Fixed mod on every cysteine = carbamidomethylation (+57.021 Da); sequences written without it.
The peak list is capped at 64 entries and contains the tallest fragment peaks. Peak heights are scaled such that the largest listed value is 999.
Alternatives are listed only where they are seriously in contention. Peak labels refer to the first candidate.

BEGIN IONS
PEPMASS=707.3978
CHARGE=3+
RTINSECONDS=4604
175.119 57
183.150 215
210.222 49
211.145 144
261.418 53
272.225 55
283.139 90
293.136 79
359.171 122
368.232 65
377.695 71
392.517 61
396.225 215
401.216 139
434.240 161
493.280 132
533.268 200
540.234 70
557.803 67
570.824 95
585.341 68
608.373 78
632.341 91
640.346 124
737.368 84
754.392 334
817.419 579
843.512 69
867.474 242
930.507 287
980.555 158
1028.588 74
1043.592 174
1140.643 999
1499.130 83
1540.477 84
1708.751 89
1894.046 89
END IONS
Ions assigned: y(11) = 1140.643, y(8) = 817.419, b(7) = 754.392, y(9) = 930.507, b(8) = 867.474, int(IP-CO) = 183.150, b(4) = 396.225, y(5) = 533.268, y(10) = 1043.592, b(9) = 980.555, int(IP) = 211.145, b(5) = 493.280, b(6) = 640.346, int(PFN) = 359.171, y(11)++ = 570.824, y(6) = 632.341, b(3) = 283.139, b(7)-NH3 = 737.368, int(PFNLL) = 585.341, a(4) = 368.232, y(1) = 175.119
Ranking:
1) PQGIPFNLLPLLGQVATGER | 99%
Mods: none; Chemical formula: C97H158N26O27; Precursor error: -3.5 ppm; From protein: UDP-glucose 4-epimerase (FUG_LOCUS18752, A0A4E9EA64); Protein's organism: Gibberella zeae; Termini: one end was not made by the enzyme

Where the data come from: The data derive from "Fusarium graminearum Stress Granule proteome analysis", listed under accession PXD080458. The sample analysed here came from Fusarium graminearum. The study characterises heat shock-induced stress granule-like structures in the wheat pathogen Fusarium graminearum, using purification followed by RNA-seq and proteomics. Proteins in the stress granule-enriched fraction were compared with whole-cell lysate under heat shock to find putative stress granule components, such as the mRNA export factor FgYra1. Conditions of this sample: extract: stress granule-enriched fraction. The peptides result from digestion with trypsin. Instrument used: Q Exactive.